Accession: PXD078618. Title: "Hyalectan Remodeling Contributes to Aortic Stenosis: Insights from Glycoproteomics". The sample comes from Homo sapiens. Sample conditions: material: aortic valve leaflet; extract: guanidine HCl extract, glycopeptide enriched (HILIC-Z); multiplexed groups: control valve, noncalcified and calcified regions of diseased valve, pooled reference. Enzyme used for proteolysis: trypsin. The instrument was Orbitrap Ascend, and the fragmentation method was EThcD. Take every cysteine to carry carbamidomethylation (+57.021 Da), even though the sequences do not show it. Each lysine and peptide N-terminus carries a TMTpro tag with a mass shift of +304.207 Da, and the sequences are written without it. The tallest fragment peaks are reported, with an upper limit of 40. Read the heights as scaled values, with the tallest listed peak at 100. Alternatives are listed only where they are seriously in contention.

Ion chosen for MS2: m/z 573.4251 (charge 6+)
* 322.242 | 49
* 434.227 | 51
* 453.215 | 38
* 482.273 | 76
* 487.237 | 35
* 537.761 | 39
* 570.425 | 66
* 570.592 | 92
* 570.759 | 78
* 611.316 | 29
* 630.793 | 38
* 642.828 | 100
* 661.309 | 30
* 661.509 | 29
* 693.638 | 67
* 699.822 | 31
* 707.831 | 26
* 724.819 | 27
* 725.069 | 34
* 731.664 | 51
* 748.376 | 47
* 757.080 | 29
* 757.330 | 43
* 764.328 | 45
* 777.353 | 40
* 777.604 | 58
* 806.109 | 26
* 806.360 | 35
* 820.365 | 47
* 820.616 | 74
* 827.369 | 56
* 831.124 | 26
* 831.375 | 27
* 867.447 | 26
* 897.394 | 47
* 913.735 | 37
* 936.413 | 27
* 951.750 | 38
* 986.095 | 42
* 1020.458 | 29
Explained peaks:
y8^2+: 487.237
y9^2+: 537.761
y11^2+: 630.793
y12^3+: 453.215
y13^2+: 707.831
y17^2+: 936.413
z13^2+: 699.822
b15^3+: 693.638
b17^3+: 764.328
c1: 482.273
c2: 611.316
c3: 748.376
c8^2+: 642.828
c16^3+: 731.664
c19^3+: 827.369
c21^3+: 913.735
c22^3+: 951.750
prec-H2O^6+: 570.425
prec-NH3^6+: 570.592
prec-NH3^6+ isotope: 570.759
Best candidate: CEHSQALHCHPEACGPDATCVNRPDGR
Match confidence: very likely, 90%
Competing matches: none
Mods: only the fixed ones
Precursor error: +0.7 ppm
Protein: Basement membrane-specific heparan sulfate proteoglycan core protein (HSPG2, P98160)
Organism: Homo sapiens
Neutral mass: 3434.507 Da
Stretches of unproven order: S4-H8, C9-H10, P11-C14, C20-V21, R23-R27